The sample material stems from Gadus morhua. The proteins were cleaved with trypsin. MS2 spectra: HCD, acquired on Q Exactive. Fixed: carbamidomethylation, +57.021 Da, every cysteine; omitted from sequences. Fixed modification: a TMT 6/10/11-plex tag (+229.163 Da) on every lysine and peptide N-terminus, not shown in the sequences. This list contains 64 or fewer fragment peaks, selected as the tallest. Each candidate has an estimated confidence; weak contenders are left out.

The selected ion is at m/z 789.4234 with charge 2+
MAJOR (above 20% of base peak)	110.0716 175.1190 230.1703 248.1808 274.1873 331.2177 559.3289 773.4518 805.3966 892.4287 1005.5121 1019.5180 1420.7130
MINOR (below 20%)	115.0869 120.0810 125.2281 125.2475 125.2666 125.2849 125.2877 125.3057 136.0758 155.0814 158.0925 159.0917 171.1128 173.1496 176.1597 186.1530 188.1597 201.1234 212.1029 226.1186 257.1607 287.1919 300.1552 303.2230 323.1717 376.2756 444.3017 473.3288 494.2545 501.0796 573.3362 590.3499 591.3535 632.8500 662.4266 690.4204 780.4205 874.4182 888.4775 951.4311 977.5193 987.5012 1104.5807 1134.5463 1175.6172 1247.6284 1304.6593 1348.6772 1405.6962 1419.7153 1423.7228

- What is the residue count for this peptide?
  12 residues.

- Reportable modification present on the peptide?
  Modifications to report: none.

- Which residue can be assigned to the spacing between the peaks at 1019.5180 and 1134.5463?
  The difference is 115.0283, which corresponds to aspartate (D), residue mass 115.0269.

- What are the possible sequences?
  TLDMDSIVAEVR
Estimated probability: 0.99

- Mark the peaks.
  y1-17 = 158.0925; int VA = 171.1128; y1 = 175.1190; int SI = 201.1234; cleaved tag = 230.1703; y2-17 = 257.1607; y2 = 274.1873; int VAE = 300.1552; a1 = 303.2230; b1 = 331.2177; b2 = 444.3017; b3 = 559.3289; y5 = 573.3362; y7 = 773.4518; precursor-18^2 = 780.4205; b5 = 805.3966; b6-18 = 874.4182; y8 = 888.4775; b6 = 892.4287; a7 = 977.5193; b7-18 = 987.5012; b7 = 1005.5121; y9 = 1019.5180; b8 = 1104.5807; y10 = 1134.5463; b9 = 1175.6172; y11 = 1247.6284; b10 = 1304.6593

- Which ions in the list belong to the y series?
  y1, y2, y5, y7, y8, y9, y10 and y11.

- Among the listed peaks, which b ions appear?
  b1, b2, b3, b5, b6, b7, b8, b9 and b10.